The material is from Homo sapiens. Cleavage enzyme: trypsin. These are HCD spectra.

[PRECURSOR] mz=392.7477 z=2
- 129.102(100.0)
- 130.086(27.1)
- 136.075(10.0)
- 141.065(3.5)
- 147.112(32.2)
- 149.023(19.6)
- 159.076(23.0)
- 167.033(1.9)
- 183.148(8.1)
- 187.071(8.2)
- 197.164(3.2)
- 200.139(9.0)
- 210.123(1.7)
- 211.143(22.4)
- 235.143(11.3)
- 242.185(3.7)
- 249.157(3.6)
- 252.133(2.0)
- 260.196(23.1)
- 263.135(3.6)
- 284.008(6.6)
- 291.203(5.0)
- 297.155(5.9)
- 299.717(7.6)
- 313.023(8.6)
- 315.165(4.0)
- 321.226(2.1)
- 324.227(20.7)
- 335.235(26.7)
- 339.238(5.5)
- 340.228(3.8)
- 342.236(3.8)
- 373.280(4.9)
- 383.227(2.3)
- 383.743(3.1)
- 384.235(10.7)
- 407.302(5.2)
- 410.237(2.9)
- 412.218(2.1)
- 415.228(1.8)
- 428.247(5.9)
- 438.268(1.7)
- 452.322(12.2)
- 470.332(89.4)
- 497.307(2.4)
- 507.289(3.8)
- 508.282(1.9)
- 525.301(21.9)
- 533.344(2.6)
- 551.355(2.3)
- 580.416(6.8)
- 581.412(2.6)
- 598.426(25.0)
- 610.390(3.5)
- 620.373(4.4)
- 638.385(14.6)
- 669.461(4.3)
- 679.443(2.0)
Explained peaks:
y1: 147.112
y2: 260.196
y3: 373.280
y4: 470.332
y5: 598.426
y5++: 299.717
y6: 669.461
y6++: 335.235
b2: 187.071
b3: 315.165
b4: 412.218
b5: 525.301
b6: 638.385
y1-H2O: 129.102
y1-NH3: 130.086
y2-H2O: 242.185
y4-H2O: 452.322
y5-NH3++: 291.203
b3-H2O: 297.155
b5-H2O: 507.289
b6-H2O: 620.373
a2: 159.076
a5: 497.307
a6: 610.390
prec-H2O++: 383.743
prec-NH3++: 384.235
internal PL-CO: 183.148
internal AK: 200.139
internal PL: 211.143
internal PLL: 324.227
internal KPL: 339.238
Sequence: DAKPLLK 99%
Molecular formula: C36H65N9O10 | Explained intensity: 81% | Bonds covered: 6 of 6 | Measured neutral mass: 783.481 Da | Order not fixed by the main ion series: none